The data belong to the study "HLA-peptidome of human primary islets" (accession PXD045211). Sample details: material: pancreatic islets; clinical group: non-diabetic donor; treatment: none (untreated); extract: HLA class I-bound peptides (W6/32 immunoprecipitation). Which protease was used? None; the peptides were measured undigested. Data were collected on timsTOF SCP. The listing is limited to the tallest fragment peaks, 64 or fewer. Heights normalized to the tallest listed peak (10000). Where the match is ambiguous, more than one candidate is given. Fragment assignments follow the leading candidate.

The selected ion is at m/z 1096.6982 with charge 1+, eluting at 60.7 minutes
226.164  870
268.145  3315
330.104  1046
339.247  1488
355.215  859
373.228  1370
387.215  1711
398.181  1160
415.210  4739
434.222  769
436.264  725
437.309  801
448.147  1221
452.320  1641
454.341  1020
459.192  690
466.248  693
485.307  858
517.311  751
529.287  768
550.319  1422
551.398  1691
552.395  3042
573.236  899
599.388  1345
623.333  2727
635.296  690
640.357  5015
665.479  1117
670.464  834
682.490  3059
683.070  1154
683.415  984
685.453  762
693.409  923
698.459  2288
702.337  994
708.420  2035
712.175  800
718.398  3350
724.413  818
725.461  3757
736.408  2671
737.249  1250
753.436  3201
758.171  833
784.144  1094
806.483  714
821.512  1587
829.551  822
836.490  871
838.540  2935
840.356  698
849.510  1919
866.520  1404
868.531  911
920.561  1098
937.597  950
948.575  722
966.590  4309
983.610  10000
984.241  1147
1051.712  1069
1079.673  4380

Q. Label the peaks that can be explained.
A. 682.490 = y6 | 829.551 = y7 +F | 268.145 = b2 +[Gln->pyro-Glu]-QR | 415.210 = b3 +F | 640.357 = b5 +PK | 753.436 = b6 +I | 866.520 = b7 +L | 665.479 = y6-NH3 | 623.333 = b5-NH3 | 736.408 = b6-NH3 | 849.510 = b7-NH3 | 948.575 = b8-NH3 | 387.215 = a3 | 838.540 = a7 | 1079.673 = parent-NH3 | 373.228 = internal-FPK | 452.320 = internal-PKIL | 454.341 = internal-KILV | 551.398 = internal-PKILV

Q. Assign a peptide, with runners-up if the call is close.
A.
1. [Gln->pyro-Glu]-QRFPKILVL (secure)